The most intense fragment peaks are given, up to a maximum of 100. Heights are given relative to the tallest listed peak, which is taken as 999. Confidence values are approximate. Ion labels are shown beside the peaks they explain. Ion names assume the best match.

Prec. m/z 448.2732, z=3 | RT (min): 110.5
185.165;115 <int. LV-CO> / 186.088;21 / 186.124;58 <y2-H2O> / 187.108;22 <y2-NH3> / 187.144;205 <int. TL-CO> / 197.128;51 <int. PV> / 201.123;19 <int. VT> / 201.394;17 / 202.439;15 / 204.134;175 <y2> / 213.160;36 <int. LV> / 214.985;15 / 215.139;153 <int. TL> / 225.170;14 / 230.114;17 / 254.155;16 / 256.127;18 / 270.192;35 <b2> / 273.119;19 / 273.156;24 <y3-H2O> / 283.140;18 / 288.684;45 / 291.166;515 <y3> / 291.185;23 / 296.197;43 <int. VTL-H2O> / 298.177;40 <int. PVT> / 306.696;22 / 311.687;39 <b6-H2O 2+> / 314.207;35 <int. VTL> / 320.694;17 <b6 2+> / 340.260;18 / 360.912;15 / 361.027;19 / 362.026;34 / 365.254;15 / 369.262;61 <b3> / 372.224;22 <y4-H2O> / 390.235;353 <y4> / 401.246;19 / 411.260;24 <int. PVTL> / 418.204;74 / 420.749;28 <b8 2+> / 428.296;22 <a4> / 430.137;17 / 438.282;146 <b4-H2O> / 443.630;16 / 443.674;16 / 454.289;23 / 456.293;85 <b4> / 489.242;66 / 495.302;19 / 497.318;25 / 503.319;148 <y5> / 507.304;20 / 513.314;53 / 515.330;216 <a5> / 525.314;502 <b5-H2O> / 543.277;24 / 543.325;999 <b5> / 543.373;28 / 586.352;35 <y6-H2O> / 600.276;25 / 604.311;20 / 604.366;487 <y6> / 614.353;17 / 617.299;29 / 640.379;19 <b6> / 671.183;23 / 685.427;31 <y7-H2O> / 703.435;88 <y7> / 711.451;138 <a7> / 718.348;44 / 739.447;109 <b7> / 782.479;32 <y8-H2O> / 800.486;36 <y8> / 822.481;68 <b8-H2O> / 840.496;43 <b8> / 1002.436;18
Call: RLVSSPVTLVSGK
Chance of being right: 0.99
Modified residues: none; Formula: C59H107N17O18; Monoisotopic mass: 1341.7980 Da; Mass error: -0.2 ppm; Cleavages seen: 10 of 12; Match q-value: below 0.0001; Neutral mass: 1341.798 Da

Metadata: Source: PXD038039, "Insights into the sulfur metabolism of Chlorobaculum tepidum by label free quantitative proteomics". The sample was taken from Chlorobaculum tepidum TLS. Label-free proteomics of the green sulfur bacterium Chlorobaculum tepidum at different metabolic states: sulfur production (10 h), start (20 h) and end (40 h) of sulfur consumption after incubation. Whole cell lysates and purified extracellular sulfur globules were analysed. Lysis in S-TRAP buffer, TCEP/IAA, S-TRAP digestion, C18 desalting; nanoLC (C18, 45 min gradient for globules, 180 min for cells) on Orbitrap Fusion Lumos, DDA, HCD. The sample: material: whole cell lysate; time: 40 hours post incubation. Digest: trypsin. Tandem mass spectra were obtained by HCD.